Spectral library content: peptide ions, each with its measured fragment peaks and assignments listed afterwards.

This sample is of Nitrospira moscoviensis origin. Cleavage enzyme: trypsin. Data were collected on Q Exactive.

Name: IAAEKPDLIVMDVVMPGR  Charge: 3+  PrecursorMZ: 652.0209
136.0749,30%
143.1171,8%
147.1123,12%
155.0803,8% (internal-PG)
155.1163,11%
157.1329,48% (a2)
159.0899,11%
167.1050,9%
169.1324,21%
170.0589,8%
172.1067,7%
175.0947,20%
175.1182,66% (y1)
177.1113,68%
183.1482,17%
185.1278,52% (b2)
185.1634,12% (internal-IV-CO)
187.1064,9%
187.1443,8%
197.1273,19%
199.1428,10% (internal-VV)
203.1206,14%
213.0857,9% (internal-PD)
213.1584,9% (internal-IV)
215.1381,7%
219.1214,8%
240.1327,9%
243.1325,9%
247.0727,28% (internal-MD)
269.1591,12%
310.2105,7%
312.1646,44% (y3-NH3)
326.1694,23% (internal-PDL)
329.1910,56% (y3)
346.1418,33% (internal-VMD)
360.0280,9%
385.2079,14% (b4)
387.2003,9% (y7++)
439.2533,23% (internal-PDLI)
460.2312,70% (y4)
466.7282,8%
513.3042,12% (b5)
538.3183,11% (internal-PDLIV)
550.2582,45%
559.2996,100% (y5)
561.2980,8%
567.3477,14%
658.3672,51% (y6)
666.4152,10%
722.3024,28%
767.4241,14%
773.3911,75% (y7)
835.3856,8%
838.4627,57% (b8)
904.4310,56% (y8)
912.4753,8% (y17-NH3++)
932.4420,19%
937.5211,7%
951.5441,48% (b9)
1003.5005,23% (y9)
1050.6196,15% (b10)
1103.4969,8%
1296.6866,10% (b12)
1297.6691,7%
How sure: very high, 99%

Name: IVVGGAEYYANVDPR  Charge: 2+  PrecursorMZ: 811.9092
111.9210,3%
129.1012,7%
136.0746,9% (immonium Y)
136.8575,3%
171.1482,10% (internal-VV-CO)
175.1175,13% (y1)
185.1638,36% (a2)
199.1429,13% (internal-VV)
209.0573,7%
213.1586,23% (b2)
257.1572,4%
272.1701,100% (y2)
285.1556,4% (internal-ANV)
296.1947,7%
298.2104,9%
301.0386,4%
301.1855,10%
329.1798,7%
344.0074,4%
671.3469,8% (y6)
717.3198,5%
718.3029,5%
722.9958,5%
816.3743,5%
842.7410,4%
915.4317,7%
997.4664,9% (y8)
1016.5012,8%
1110.5220,15%
1126.5198,5% (y9)
1130.5721,6%
1311.5869,11% (y12)
How sure: very high, 99%

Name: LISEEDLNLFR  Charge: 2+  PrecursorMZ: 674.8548
101.0711,6%
102.0549,7% (immonium E)
104.0528,4%
110.0711,27%
112.0866,4% (immonium R-NH3)
115.0864,5%
120.0805,22% (immonium F)
129.1017,29%
130.0646,18%
130.0855,4%
136.0752,22%
143.0809,5%
143.1176,4%
147.1122,5%
148.0600,4%
157.1327,6%
158.0916,7% (y1-NH3)
159.0770,4%
159.0905,20%
169.0969,3%
169.1326,3%
170.0589,5%
171.1121,4%
171.1485,5%
173.0913,5%
173.1277,11% (internal-IS-CO)
175.1182,32% (y1)
183.1119,3% (internal-IS-H2O)
183.1488,6%
185.1642,7%
187.0855,3%
189.0863,8% (internal-SE-CO)
199.1795,100% (a2)
201.1220,10% (internal-IS)
211.1433,4%
217.0807,11% (internal-SE)
227.1742,22% (b2)
228.1326,3% (internal-LN)
233.1634,4%
251.1484,3%
276.1331,3%
305.1586,4% (y2-NH3)
306.1574,5%
317.1114,5%
322.1857,6% (y2)
435.2670,5% (y3)
549.3108,6% (y4)
640.4052,5%
662.3953,25% (y5)
727.4350,7%
777.4171,8% (y6)
783.5004,5%
786.4323,4%
879.5387,4%
888.4432,3%
906.4589,19% (y7)
908.5184,4%
914.5048,5%
979.5924,4%
1035.5061,11% (y8)
1104.5323,4% (y9-H2O)
1105.5063,5% (y9-NH3)
1122.5372,62% (y9)
1124.5222,8%
How sure: very high, 99%

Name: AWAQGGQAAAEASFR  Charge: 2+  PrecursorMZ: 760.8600
110.0710,31%
118.3028,14%
132.0803,19%
136.5313,13%
153.5887,23%
164.5182,12%
167.0545,35%
170.0585,18%
175.1189,33% (y1)
185.4960,15%
187.0858,19%
199.5462,14%
209.0468,18%
212.1022,17%
225.0409,19%
230.1271,34% (a2)
239.0926,25%
258.1225,84% (b2)
299.0597,100%
301.0571,59%
302.6728,17%
329.1581,16% (b3)
355.0670,14%
357.0681,20%
359.0269,32%
360.0244,33%
361.0229,39%
367.7192,18%
417.0327,30%
470.3523,15%
480.2539,30% (y4)
485.4073,14%
551.4598,14%
609.2890,23% (y5)
751.3635,36% (y7)
822.3984,24% (y8)
1064.5057,73% (y11)
1192.5380,28%
1526.5977,17%
How sure: very high, 99%

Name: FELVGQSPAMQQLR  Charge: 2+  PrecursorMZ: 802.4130
116.1766,4%
120.0802,39% (immonium F)
129.1011,21%
130.0858,6%
136.0746,9%
147.1114,10%
153.5805,6%
159.0903,6%
175.1173,21% (y1)
183.1485,6%
185.1648,12% (internal-LV-CO)
186.0872,8% (internal-GQ)
213.1598,5% (internal-LV)
215.1375,12%
221.8575,5%
246.1285,5%
249.1214,36% (a2)
255.1109,12%
277.1170,100% (b2)
297.1215,18%
301.0177,8%
390.2007,23% (b3)
400.2169,5%
483.9222,6%
515.2310,6%
675.3568,7% (y5)
772.6546,6%
836.1511,7%
843.4478,52% (y7)
930.4777,32% (y8)
1058.5334,10% (y9)
1115.5540,55% (y10)
1214.6302,13% (y11)
1215.6178,8%
1259.7139,7%
How sure: very high, 99%

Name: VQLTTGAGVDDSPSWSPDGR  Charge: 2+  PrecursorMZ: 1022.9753
153.5813,3%
175.1175,4% (y1)
185.0907,5% (internal-SP)
194.0801,4%
197.1275,3% (internal-LT-H2O)
200.1376,3% (a2)
211.1068,22% (b2-NH3)
214.1532,5% (internal-QL-CO)
215.1378,5% (internal-LT)
228.1329,100% (b2)
232.1390,67% (y2)
242.1478,5% (internal-QL)
284.1590,5%
285.1545,5% (internal-GAGV)
287.1329,4% (internal-TGAG)
296.1940,3%
298.1745,4%
313.1469,4%
325.1856,6% (internal-QLT-H2O)
330.1379,3% (y3-NH3)
341.2165,19% (b3)
343.1956,3% (internal-QLT)
386.2047,3%
397.2478,3%
398.2415,3%
408.2221,4%
409.2068,3%
412.2173,4%
424.2534,4% (b4-H2O)
427.1918,3% (y4-NH3)
430.2255,3%
442.2648,4% (b4)
444.2169,34% (y4)
451.2279,3%
466.2340,3%
469.2421,3%
480.2777,3%
507.2901,3%
525.2994,4% (b5-H2O)
531.2497,33% (y5)
554.2888,3%
564.3138,4%
582.3221,4% (b6-H2O)
710.3793,4% (b8-H2O)
717.3306,7% (y6)
884.3972,3%
901.4101,28% (y8)
901.5728,3%
970.4367,3% (y9-H2O)
988.4412,49% (y9)
1086.4449,3% (y10-NH3)
1103.4636,19% (y10)
1218.4929,29% (y11)
1220.5094,3%
1317.5691,8% (y12)
1374.5856,38% (y13)
1445.6393,14%
1446.6143,7%
1502.6389,30% (y15)
1603.6880,25% (y16)
1605.6620,3%
1704.7289,18% (y17)
1706.7078,5%
1817.8229,10% (y18)
How sure: very high, 99%